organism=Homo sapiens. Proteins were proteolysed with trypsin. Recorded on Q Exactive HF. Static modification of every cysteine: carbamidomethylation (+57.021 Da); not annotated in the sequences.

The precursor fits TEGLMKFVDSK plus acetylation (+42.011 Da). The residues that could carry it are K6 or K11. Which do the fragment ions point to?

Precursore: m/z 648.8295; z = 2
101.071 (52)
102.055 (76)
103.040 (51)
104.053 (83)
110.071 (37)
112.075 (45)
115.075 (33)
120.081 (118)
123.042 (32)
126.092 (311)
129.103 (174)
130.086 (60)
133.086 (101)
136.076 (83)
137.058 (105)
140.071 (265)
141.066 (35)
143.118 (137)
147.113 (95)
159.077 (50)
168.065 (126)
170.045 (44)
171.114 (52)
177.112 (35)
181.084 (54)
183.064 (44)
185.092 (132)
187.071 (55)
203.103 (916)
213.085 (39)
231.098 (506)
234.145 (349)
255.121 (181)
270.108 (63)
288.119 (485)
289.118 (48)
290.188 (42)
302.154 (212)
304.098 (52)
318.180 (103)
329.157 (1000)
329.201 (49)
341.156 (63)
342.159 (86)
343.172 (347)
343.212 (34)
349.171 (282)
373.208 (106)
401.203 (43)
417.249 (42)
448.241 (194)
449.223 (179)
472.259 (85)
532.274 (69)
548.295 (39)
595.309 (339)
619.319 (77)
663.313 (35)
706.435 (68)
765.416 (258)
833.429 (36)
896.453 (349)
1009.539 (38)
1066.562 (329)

Site = K6; peptide = TEGLMK[+42.0106]FVDSK. Compatible with y2 at 234.145, y3 at 349.171 and y5 at 595.309: K6. Not compatible: K11.

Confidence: firm
Peak annotations: 203.103 (a2), 231.098 (b2), 288.119 (b3), 234.145 (y2), 896.453 (y7), 595.309 (y5), 1066.562 (y9), 126.092 (imm. K(ac)-NH3), 349.171 (y3), 765.416 (y6), 302.154 (int MK[+42.0106]), 448.241 (y4), 449.223 (int MK[+42.0106]F), 129.103 (y1-H2O), 143.118 (imm. K(ac)), 120.081 (imm. F), 373.208 (a4), 318.180 (int K[+42.0106]F), 147.113 (y1), 472.259 (int GLMK[+42.0106]), 104.053 (imm. M), 102.055 (imm. E), 532.274 (int K[+42.0106]FVD), 270.108 (b3-H2O), 130.086 (y1-NH3), 187.071 (int EG), 171.114 (int GL), 159.077 (int EG-CO), 401.203 (b4), 290.188 (int K[+42.0106]F-CO), 417.249 (int K[+42.0106]FV), 213.085 (b2-H2O), 1009.539 (y8)